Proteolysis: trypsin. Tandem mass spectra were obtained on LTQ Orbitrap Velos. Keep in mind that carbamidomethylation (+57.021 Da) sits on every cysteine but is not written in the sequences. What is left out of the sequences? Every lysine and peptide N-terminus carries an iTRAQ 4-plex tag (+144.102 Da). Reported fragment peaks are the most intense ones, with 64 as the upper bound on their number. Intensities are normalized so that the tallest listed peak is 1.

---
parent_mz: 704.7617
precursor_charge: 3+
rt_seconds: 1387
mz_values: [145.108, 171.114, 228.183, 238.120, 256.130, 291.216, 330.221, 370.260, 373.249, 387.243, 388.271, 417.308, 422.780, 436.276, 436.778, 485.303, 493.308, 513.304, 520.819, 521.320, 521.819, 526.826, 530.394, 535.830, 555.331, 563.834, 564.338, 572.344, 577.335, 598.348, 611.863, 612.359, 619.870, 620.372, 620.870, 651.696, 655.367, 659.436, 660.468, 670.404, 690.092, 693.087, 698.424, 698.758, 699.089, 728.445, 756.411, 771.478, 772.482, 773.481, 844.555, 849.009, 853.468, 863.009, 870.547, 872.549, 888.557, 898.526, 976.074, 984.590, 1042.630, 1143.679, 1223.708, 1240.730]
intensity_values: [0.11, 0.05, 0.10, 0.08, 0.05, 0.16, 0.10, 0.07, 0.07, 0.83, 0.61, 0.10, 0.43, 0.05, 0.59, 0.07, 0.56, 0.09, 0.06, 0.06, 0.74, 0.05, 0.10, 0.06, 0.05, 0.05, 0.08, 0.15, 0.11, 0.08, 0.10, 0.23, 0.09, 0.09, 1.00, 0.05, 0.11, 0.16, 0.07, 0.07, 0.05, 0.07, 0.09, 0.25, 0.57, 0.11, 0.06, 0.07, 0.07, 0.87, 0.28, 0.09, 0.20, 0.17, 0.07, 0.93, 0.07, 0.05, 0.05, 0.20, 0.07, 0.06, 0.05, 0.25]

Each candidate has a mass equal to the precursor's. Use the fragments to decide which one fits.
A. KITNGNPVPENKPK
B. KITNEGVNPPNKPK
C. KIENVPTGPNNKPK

C.

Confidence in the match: 99%
Fragment assignments: 620.870 y9++; 872.549 b5; 773.481 b4; 387.243 b4++; 521.819 y7++; 388.271 y2; 436.778 b5++; 699.089 p-NH3+++; 493.308 y6++; 844.555 a5; 1240.730 y9; 698.758 p-H2O+++; 612.359 y9-NH3++; 863.009 b12++; 291.216 y1; 659.436 b3; 572.344 y8++; 145.108 tag ion; 611.863 y9-H2O++; 330.221 b3++; 417.308 b1; 530.394 b2; 513.304 y7-NH3++; 598.348 int. PNNK; 564.338 b8++; 238.120 int. PTG-H2O; 1042.630 y7; 660.468 y3; 670.404 y10++; 888.557 y5; 370.260 y2-H2O; 485.303 b6++; 1143.679 y8; 535.830 b7++; 555.331 b8-H2O++; 256.130 int. PTG; 1223.708 y9-NH3; 526.826 b7-H2O++; 563.834 y8-NH3++